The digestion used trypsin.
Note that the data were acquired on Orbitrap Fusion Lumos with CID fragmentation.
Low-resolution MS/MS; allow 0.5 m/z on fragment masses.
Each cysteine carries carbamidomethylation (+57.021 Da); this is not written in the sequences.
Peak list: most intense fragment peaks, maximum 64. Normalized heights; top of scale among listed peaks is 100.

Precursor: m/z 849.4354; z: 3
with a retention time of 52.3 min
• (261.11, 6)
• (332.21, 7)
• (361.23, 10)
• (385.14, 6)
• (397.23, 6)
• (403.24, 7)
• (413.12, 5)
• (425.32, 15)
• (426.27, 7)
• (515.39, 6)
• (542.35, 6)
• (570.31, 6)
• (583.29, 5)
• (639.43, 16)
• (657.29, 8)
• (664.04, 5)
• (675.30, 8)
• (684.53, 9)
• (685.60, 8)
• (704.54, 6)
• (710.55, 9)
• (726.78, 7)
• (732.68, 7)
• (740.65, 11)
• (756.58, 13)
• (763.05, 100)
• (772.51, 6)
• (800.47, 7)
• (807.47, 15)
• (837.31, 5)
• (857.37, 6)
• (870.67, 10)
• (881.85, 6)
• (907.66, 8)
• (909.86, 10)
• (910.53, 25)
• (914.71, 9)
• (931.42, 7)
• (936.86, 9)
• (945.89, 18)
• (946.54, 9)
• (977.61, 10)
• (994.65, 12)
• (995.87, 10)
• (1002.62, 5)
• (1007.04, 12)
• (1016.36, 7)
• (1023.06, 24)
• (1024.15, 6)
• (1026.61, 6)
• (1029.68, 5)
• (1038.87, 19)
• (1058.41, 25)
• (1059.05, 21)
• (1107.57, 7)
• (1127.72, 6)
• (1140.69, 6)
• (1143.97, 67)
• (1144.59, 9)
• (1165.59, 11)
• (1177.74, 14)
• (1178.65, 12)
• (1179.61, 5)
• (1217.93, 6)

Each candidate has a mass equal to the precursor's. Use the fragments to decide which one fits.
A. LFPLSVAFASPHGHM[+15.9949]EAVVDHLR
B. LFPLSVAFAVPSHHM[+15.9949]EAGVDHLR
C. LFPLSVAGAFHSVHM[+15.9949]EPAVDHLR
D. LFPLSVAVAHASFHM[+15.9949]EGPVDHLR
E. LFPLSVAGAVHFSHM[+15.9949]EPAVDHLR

C, peptide LFPLSVAGAFHSVHM[+15.9949]EPAVDHLR. b and y ions matched in the spectrum: 11 for A, 11 for B, 19 for C, 11 for D and 17 for E.

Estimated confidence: 99%
Ions assigned:
m/z 763.05: y21+++
m/z 1143.97: y21++
m/z 1038.87: y19++
m/z 945.89: y17++ or b18-H2O++
m/z 639.43: y5
m/z 425.32: y3
m/z 807.47: y7
m/z 1177.74: b22-H2O++
m/z 870.67: b16++
m/z 909.86: y16++ or b17-H2O++
m/z 710.55: y6 or b7-H2O
m/z 657.29: b6
m/z 732.68: b14++
m/z 261.11: b2
m/z 542.35: y9++
m/z 772.51: y13++
m/z 1140.69: b11